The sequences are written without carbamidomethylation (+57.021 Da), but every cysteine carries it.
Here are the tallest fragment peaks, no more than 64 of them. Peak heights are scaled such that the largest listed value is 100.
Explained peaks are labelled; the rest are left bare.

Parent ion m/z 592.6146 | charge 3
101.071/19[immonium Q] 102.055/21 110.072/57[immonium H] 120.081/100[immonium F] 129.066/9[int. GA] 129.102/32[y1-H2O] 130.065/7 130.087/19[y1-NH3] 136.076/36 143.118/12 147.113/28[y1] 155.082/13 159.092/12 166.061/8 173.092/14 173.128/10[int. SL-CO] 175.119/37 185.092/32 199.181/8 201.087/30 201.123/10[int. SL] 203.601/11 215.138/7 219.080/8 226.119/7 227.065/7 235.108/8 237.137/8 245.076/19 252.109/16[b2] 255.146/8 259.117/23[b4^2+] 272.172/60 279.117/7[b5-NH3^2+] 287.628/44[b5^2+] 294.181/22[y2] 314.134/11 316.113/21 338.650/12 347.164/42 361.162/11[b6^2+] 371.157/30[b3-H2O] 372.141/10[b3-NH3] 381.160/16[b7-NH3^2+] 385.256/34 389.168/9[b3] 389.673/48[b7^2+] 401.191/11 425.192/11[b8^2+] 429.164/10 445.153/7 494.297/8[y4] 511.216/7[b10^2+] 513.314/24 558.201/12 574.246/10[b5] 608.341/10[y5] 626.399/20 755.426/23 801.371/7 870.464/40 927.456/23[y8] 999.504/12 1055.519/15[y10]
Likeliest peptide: HNHQGFGAGN[Deamidated]FNSLFK
Reliability: 98%
PTMs: deamidation on N10
Formula: C80H110N24O23
Monoisotopic mass: 1774.8176 Da
Matched intensity: 48%
Source protein: 4-hydroxyphenylpyruvate dioxygenase (HPD, P32754)
Protein positions: 354-369
Species: Homo sapiens
Neutral mass: 1774.822 Da

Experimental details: In terms of species, the sample is from Homo sapiens. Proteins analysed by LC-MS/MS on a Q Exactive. Sample details: method: Q Exactive, LC-MS/MS. Peptides were produced with trypsin as the protease. MS/MS fragmentation: HCD.